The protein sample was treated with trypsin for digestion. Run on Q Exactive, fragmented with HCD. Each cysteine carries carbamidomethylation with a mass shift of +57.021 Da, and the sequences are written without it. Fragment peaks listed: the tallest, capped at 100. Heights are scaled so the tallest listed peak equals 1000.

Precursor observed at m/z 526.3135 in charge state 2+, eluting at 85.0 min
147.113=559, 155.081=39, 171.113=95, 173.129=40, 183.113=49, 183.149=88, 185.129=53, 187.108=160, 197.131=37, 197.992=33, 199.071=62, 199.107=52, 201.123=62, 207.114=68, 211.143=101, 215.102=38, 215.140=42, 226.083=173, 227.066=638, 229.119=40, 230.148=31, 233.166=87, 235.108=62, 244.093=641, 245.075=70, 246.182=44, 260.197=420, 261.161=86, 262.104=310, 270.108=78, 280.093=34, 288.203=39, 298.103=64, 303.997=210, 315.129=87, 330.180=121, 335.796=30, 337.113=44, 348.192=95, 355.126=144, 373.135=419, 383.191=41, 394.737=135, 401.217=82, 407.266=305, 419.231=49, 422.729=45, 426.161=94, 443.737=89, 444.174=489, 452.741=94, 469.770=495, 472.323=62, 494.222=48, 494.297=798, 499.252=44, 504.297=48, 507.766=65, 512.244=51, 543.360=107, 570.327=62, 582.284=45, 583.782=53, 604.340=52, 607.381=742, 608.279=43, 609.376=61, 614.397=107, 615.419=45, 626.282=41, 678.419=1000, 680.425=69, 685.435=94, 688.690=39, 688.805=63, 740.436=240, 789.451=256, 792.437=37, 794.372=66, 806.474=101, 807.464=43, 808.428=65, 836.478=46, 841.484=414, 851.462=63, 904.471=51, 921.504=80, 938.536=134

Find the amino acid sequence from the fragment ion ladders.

The precursor appears at m/z 526.3135 with charge 2+; its neutral mass is 1050.612 Da.

Reading the y ions from the C-terminus, with water plus a proton (19.018) as the start:
y1 147.113: +128.095 = K
y2 260.197: +113.084 = L/I
y3 407.266: +147.069 = F
y4 570.327: +163.061 = Y
y6 740.436: +170.109 = a gap that may be A + V, or G + L/I (this step gives no order)
y7 841.484: +101.048 = T
y8 938.536: +97.052 = P
Gap between the last y ion and the whole peptide (MH+): 113.08 = L/I

b series, read from the N-terminus, starting from a proton (1.007):
b2 211.143: +210.136 = a gap that may be L/I + P (this step gives no order)
b? 792.437: +581.294 = unidentified residues
The gap from the last b ion to the whole peptide (MH+, less water) is 241.17, which corresponds to a gap that may be K + L/I (this step gives no order)

These singly charged ions give only part of the sequence: LPT{170.109}YFLK. Read L as L or I.

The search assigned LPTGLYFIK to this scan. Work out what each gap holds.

- GL: calculated 170.106, observed 170.109
Total: 1050.611 Da calculated, 1050.612 Da from the precursor.

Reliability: very strong, 99%
Peak labels: y1 (147.113), a2 (183.149), b2 (211.143), y2 (260.197), y3 (407.266), y8^2 (469.770), y4 (570.327), y6 (740.436), b7 (792.437), y7 (841.484), y8-NH3 (921.504), y8 (938.536)
Apparently also in the isolation window: LDQPDPGAVAAAAILR, 3+, precursor 526.63. Ions: b2 (229.119), y2 (288.203), y4 (472.323), y5 (543.360), y6 (614.397), y7 (685.435), b8 (794.372)